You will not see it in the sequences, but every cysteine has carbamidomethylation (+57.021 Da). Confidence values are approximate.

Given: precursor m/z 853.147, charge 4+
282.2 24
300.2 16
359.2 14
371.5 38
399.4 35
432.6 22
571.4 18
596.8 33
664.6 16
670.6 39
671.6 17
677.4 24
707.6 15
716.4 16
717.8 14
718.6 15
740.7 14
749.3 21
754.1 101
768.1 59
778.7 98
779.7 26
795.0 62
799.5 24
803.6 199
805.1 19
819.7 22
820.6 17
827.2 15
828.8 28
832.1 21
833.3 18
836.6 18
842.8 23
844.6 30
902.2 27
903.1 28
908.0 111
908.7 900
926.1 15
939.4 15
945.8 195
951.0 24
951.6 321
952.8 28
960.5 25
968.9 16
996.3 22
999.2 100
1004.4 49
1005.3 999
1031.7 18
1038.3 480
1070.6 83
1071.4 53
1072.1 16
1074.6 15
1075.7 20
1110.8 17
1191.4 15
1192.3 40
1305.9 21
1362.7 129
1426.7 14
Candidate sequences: no reliable match

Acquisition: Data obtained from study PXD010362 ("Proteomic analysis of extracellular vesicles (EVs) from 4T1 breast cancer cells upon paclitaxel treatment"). In terms of species, the sample is from Mus musculus. EVs isolated from conditioned EV-depleted medium by sequential ultracentrifugation; 17 µg protein digested in solution, StageTip desalted; nano-RP LC (Ultimate 3000) coupled to LTQ Orbitrap Elite, LC-MS/MS. Sample details: strain: 4T1; material: extracellular vesicles; treatment: paclitaxel; time: 72 h; medium: EV-depleted medium with 5% FBS. Instrument of acquisition: LTQ Orbitrap Elite. Fragments were measured at unit resolution, so match them within 0.5 m/z.